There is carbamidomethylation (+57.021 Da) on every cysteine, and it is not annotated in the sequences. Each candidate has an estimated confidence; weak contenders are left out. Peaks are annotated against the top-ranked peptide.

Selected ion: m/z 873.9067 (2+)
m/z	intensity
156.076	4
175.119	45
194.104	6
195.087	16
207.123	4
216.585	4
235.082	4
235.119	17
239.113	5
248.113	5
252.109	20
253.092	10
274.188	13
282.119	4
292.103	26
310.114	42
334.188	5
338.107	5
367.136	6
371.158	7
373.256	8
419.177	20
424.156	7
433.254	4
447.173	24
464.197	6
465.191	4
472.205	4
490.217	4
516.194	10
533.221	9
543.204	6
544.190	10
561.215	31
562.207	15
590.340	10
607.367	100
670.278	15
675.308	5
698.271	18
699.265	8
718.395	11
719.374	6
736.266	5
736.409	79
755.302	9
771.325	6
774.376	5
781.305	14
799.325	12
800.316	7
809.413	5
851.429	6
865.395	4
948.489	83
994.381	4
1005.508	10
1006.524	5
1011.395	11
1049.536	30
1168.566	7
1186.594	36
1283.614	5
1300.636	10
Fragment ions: 175.119 y1 +R, 274.188 y2 +V, 373.256 y3 +V, 607.367 y5 +PH, 736.409 y6 +E, 851.429 y7 +D, 948.489 y8 +P, 1049.536 y9 +T, 1186.594 y10 +H, 1300.636 y11 +N, 195.087 b2 +HG, 310.114 b3 +D, 447.173 b4 +H, 561.215 b5 +N, 698.271 b6 +H, 799.325 b7 +T, 1011.395 b9 +PD, 590.340 y5-17, 718.395 y6-18, 1283.614 y11-17, 292.103 b3-18, 543.204 b5-18, 544.190 b5-17, 781.305 b7-18, 994.381 b9-17, 562.207 b10-17(2+), 282.119 a3, 419.177 a4, 533.221 a5, 670.278 a6, 771.325 a7, 865.395 precursor-17(2+), 207.123 PH-28 internal, 235.119 PH internal, 239.113 HT internal, 252.109 HN internal, 253.092 DH internal, 334.188 PHV internal, 367.136 DHN internal, 424.156 GDHN internal, 433.254 PHVV internal, 490.217 HNHT internal, 675.308 PDEPHV internal
Matches:
  HGDHNHTPDEPHVVR, probability 99%
Modified residues: none; Chemical formula: C73H107N27O24; Intensity explained: 86%; Bonds covered: 12 of 14; From protein: Glutamate--tRNA ligase (gltX, B4EZQ7); Organism: Proteus mirabilis; Observed mass: 1745.799 Da

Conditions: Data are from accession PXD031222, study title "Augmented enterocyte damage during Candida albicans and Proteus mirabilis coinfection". Organisms in this study: Candida albicans and Proteus mirabilis HI4320. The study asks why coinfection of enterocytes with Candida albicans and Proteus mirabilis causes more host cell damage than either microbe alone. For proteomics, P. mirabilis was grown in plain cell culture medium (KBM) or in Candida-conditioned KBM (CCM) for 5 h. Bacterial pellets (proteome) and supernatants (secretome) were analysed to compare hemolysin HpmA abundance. Experimental condition: strain: HI4320; medium: KBM cell culture medium; treatment: none (unconditioned medium); time: 5 h. Cleaved with trypsin. Which instrument? Q Exactive HF.